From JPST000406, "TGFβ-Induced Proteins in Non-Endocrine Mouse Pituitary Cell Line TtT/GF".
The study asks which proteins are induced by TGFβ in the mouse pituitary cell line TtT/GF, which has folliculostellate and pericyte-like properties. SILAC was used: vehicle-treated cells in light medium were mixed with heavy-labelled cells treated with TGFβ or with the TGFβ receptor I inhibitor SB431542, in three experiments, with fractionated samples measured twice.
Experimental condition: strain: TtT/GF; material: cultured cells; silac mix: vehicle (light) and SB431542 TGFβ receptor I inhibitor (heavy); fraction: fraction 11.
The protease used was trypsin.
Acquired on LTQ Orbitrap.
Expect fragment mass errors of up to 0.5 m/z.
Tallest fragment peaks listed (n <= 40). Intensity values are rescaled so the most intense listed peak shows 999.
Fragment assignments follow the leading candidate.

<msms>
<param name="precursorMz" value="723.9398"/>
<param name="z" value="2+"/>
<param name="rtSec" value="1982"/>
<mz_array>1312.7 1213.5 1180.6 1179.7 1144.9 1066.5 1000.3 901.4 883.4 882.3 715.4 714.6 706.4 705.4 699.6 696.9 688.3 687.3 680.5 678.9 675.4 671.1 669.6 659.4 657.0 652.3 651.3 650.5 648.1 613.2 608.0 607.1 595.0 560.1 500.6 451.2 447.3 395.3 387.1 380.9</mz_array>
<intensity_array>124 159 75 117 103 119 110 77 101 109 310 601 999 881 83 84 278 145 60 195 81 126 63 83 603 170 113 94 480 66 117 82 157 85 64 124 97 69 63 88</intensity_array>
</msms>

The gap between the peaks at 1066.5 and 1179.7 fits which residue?
Observed 113.2, residue mass 113.1, matched to leucine or isoleucine (L/I).

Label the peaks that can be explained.
380.9 [y3], 387.1 [y6^2], 447.3 [b4], 451.2 [y7^2], 500.6 [y8^2], 607.1 [y10^2], 648.1 [b11^2 or y11-H2O^2], 657.0 [y11^2], 675.4 [b6], 714.6 [parent-H2O^2], 901.4 [y7], 1000.3 [y8], 1066.5 [b9], 1179.7 [b10], 1180.6 [b10 M+1], 1213.5 [y10], 1312.7 [y11]

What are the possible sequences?
K(+6)VNVVEQEK(+6)IDK(+6) (prob. 99%)